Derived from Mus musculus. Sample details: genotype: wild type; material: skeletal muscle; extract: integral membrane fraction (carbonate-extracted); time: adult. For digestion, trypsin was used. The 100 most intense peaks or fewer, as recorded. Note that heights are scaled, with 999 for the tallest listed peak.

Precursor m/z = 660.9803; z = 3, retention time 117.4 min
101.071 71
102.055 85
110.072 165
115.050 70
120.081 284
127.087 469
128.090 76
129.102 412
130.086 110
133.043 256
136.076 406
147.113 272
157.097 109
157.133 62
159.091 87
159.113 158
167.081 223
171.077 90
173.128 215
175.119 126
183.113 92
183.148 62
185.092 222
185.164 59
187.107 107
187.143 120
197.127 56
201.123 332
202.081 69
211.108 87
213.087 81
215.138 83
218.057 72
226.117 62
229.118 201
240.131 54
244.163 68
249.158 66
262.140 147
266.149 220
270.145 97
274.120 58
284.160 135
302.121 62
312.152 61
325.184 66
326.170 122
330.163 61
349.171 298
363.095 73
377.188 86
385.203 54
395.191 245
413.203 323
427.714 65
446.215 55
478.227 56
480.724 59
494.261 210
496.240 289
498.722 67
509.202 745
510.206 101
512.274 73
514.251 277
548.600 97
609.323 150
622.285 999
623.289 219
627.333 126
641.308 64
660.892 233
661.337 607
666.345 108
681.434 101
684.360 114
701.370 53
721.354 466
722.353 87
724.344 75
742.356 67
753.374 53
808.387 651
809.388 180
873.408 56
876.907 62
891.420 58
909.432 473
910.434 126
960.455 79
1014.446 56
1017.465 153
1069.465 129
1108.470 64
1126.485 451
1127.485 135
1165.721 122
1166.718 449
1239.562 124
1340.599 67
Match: [Formyl]-SLPSVETLGC[Carbamidomethyl]TSVIC[Carbamidomethyl]SDK - leaning, 70%; else S[Formyl]LPSVETLGC[Carbamidomethyl]TSVIC[Carbamidomethyl]SDK - doubtful, 15%; else none of these - doubtful, 15%
Neutral mass: 1979.919 Da
Peak annotations for the first candidate: y5 = 622.29, y4 = 509.20, y7 = 808.39, y8 = 909.43, y6 = 721.35, y10 = 1126.49, y1-H2O = 129.10, a2 = 201.12, b4 = 413.20, y3 = 349.17, internal PSVET = 514.25, y1 = 147.11, imm C(cam) = 133.04, b4-H2O = 395.19, internal PS-H2O = 167.08, internal PS = 185.09, internal PSV-H2O = 266.15, y5 13C = 623.29, b5-H2O = 494.26, b2 = 229.12, y7 13C = 809.39, internal SV-CO = 159.11, y2 = 262.14, y10 13C = 1127.49, internal PSV = 284.16, y9 = 1069.47, internal PSVETL = 627.33, y8 13C = 910.43, y11 = 1239.56, b3 = 326.17, internal TL-CO = 187.14, y1-NH3 = 130.09, internal PS-CO = 157.10, internal SV = 187.11, y4 13C = 510.21, y6 13C = 722.35, b2-H2O = 211.11, imm E = 102.06, internal TL = 215.14, b7-H2O = 724.34, internal C[Carbamidomethyl]SD = 363.10, b5 = 512.27, internal GC[Carbamidomethyl] = 218.06, b7 = 742.36, b6 = 641.31, y10-H2O = 1108.47, y16 2+ = 876.91, internal VET = 330.16, internal VET-H2O = 312.15, y8-H2O = 891.42, internal IC[Carbamidomethyl] = 274.12, internal TL-H2O = 197.13, y8-H2O 2+ = 446.22